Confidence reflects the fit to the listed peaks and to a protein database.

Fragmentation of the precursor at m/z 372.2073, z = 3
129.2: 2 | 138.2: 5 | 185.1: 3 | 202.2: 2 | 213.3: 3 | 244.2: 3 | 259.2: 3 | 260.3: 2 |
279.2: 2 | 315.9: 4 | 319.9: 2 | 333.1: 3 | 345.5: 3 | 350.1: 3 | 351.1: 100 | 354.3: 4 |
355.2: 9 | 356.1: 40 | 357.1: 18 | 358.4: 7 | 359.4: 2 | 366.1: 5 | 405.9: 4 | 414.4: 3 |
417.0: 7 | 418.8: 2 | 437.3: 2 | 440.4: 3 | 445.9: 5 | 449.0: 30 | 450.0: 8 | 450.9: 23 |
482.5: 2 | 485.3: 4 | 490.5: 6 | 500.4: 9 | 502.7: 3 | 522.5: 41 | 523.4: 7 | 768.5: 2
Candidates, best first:
1. GEKVSEAGIPK, 80%
2. another sequence or form, 20%
Precursor neutral mass: 1113.600 Da
Assigned peaks: 244.2 (y2 +PK) | 485.3 (y5 +AGI) | 351.1 (b7(2+) or y7(2+))

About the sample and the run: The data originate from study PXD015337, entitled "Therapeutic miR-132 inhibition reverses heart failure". Source species: Rattus norvegicus. The sample: material: neonatal rat cardiomyocytes, membrane protein fraction. Digestion protease: trypsin. For these measurements the instrument was Orbitrap Fusion Lumos. Fragments were measured at unit resolution, so match them within 0.5 m/z.